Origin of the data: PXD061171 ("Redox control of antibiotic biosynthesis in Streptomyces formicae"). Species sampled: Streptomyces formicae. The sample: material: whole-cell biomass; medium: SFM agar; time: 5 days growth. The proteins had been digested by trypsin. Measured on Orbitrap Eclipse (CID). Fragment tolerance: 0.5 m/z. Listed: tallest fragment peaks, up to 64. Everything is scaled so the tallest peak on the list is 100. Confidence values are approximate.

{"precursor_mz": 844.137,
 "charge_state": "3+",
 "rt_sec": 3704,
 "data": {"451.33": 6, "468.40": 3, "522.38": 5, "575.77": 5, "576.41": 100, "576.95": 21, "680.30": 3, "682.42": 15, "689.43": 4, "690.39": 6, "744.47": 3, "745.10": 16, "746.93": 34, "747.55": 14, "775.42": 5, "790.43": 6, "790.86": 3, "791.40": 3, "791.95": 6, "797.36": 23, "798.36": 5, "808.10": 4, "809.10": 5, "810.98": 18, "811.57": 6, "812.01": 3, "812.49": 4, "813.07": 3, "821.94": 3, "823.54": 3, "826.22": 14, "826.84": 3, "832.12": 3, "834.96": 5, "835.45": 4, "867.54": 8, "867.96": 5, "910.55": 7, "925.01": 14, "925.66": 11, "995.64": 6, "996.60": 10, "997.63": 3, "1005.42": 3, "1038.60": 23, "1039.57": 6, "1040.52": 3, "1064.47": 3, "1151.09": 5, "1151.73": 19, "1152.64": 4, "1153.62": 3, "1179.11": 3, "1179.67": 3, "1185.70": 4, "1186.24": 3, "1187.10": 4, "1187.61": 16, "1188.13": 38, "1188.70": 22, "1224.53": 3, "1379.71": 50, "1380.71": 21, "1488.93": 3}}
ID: [TMTpro]-VK[TMTpro]VTDPEDGAIDC[Carbamidomethyl]AK[TMTpro]
Reliability: very high
Other candidates: nothing close
Monoisotopic mass: 2529.3930 Da
Intensity explained: 56%
Measured neutral mass: 2529.389 Da
Residues the ladder does not order: V1-V3, T4-D5, P6-E7
Peak annotations: y1 at 451.33, b3^2 at 468.40, y2 at 522.38, b5^2 at 576.41, y3 at 682.42, b7^2 at 689.43, y10^2 at 690.39, b8^2 at 746.93, b9^2 at 775.42, y4 at 797.36, b10^2 at 810.98, b11^2 at 867.54, y5 at 910.55, b12^2 at 925.01, y7 at 1038.60, y7 M+1 at 1039.57, b5 at 1151.73, b5 M+1 at 1152.64, y10 at 1379.71, y10 M+1 at 1380.71